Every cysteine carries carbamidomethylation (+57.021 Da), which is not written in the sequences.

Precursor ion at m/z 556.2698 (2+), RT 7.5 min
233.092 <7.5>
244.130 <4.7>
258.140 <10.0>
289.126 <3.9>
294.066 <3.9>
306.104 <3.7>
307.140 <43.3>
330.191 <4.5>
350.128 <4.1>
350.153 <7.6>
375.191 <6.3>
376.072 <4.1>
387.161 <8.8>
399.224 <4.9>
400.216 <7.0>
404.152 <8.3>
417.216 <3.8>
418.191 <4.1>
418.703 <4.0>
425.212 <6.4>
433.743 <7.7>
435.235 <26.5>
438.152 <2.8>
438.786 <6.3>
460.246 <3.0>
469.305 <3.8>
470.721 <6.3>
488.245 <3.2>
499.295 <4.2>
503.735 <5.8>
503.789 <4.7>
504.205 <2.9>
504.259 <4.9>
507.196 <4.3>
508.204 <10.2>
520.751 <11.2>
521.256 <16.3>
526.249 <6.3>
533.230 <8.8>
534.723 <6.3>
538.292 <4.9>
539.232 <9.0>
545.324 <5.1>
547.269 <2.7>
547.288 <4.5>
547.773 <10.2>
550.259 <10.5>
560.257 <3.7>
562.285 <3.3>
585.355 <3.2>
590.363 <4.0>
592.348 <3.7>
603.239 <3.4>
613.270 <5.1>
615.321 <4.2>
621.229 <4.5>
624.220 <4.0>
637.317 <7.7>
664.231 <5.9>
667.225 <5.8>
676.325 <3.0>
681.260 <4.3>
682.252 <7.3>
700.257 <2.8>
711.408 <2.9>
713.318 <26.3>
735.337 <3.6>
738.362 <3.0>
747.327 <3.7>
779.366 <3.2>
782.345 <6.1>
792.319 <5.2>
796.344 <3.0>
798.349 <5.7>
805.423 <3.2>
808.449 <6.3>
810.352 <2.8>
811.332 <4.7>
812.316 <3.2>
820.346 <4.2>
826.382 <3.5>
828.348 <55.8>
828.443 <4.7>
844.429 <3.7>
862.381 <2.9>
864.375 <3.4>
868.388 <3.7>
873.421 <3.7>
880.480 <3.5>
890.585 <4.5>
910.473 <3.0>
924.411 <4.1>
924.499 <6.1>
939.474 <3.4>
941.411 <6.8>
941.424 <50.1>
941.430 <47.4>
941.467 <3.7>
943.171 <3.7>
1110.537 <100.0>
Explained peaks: y2 307.140, b4 399.224, internal DKC 404.152, y3 435.235, y8²⁺ 520.751, y4-NH3 533.230, prec-H2O²⁺ 547.269, y4 550.259, b5 562.285, y5 713.318, y6-H2O 810.352, y6-NH3 811.332, y6 828.348, y7-NH3 924.411, y7 941.430
Best candidate: AVIDYDKCK
Match probability: 0.99
Elemental formula: C48H78N12O16S
Calculated monoisotopic mass: 1110.5379 Da
Precursor mass error: -11.6 ppm
Intensity explained: 32%
Bond coverage: 7 of 8
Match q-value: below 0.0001

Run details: Proteolysis: trypsin.